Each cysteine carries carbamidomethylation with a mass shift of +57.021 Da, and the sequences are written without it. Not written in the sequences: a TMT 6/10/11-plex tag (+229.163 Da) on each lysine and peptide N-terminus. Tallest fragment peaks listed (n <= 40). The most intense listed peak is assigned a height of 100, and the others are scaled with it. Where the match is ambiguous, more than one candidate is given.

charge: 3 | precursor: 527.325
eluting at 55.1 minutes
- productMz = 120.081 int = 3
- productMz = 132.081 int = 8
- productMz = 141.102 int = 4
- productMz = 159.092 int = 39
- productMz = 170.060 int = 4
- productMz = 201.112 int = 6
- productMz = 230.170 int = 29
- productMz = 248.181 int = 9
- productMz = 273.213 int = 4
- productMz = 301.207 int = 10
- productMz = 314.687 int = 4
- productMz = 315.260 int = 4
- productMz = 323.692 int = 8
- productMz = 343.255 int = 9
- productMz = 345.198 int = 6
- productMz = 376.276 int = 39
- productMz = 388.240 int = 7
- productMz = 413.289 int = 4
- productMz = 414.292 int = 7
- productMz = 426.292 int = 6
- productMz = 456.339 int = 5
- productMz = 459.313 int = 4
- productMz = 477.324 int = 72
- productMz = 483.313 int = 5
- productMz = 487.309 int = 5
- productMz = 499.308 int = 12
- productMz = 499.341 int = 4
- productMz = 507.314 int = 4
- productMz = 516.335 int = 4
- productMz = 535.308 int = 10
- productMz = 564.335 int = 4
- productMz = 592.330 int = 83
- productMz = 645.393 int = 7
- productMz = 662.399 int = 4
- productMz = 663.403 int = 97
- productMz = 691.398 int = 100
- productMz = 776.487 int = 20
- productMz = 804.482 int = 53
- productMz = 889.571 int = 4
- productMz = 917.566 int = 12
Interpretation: GTFGVLLWTK
Chance of being right: 99%
Molecular formula: C71[13C]8H124N14[15N]2O17
Calculated mass: 1578.9539 Da
From protein: Glutathione S-transferase theta-2 (Gstt2, P30713)
Position in protein: 108-117
Stretches of unproven order: G1-T2
Annotated peaks:
376.276  y_1
477.324  y_2
663.403  y_3
776.487  y_4
889.571  y_5
388.240  b_2
535.308  b_3
592.330  b_4
691.398  b_5
804.482  b_6
917.566  b_7
459.313  y_2-H2O
645.393  y_3-H2O
323.692  y_3-NH3++
507.314  a_3
564.335  a_4
120.081  immonium F
159.092  immonium W
230.170  intact tag

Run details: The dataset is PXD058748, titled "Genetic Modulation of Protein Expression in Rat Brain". The sample material stems from Rattus norvegicus. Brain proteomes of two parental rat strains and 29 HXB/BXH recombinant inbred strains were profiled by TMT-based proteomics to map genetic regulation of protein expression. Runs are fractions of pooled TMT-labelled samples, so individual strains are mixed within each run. Proteins were proteolysed with trypsin. MS2 spectra: HCD, acquired on Orbitrap Fusion.